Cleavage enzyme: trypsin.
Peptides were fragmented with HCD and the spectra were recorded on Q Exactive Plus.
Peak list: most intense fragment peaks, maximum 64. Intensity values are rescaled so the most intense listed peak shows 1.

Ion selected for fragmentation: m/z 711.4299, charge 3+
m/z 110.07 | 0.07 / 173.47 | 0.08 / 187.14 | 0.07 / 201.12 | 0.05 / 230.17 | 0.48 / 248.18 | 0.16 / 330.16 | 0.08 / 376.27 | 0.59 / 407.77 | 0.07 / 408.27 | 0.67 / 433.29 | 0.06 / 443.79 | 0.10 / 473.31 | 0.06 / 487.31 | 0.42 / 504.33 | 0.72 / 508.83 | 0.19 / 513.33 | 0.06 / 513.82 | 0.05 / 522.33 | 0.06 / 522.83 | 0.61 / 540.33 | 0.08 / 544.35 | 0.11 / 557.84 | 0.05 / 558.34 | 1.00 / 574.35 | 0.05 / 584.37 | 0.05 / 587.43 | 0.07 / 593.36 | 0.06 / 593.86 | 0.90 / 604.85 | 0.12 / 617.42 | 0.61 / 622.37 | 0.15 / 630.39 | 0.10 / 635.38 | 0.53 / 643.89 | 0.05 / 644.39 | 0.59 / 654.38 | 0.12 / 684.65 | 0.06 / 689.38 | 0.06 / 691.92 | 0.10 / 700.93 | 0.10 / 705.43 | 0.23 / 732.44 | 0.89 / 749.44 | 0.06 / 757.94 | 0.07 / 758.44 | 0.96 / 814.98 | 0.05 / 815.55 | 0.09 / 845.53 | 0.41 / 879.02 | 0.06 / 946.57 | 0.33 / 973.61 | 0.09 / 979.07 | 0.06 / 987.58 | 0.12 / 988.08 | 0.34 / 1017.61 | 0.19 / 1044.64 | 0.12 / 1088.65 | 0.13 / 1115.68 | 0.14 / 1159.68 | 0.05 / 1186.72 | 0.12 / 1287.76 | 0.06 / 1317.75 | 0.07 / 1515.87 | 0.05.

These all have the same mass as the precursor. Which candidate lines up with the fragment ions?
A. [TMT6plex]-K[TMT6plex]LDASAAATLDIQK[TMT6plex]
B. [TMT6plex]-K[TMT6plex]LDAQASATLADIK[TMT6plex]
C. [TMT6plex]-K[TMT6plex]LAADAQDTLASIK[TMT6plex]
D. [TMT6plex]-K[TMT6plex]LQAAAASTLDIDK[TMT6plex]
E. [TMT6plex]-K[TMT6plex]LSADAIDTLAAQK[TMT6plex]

Candidate A: [TMT6plex]-K[TMT6plex]LDASAAATLDIQK[TMT6plex]. Count the b and y ions that match: 28 for A, 8 for B, 3 for C, 3 for D and 11 for E.

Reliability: confident
Interpreted peaks:
intact tag	230.17
int. TLD	330.16
y1	376.27
b3++	408.27
b4++	443.79
b5++	487.31
y2	504.33
b6-H2O++	513.82
b6++	522.83
b7++	558.34
b1	587.43
b8++	593.86
y3	617.42
b9-H2O++	635.38
b9++	644.39
b10-H2O++	691.92
b10++	700.93
p-H2O+++	705.43
y4	732.44
b11-H2O++	749.44
b11++	758.44
b12++	814.98
y5	845.53
b13++	879.02
y6	946.57
b5	973.61
y7	1017.61
b6	1044.64
y8	1088.65
b7	1115.68
y9	1159.68
b8	1186.72
b9	1287.76
y11	1317.75
b11	1515.87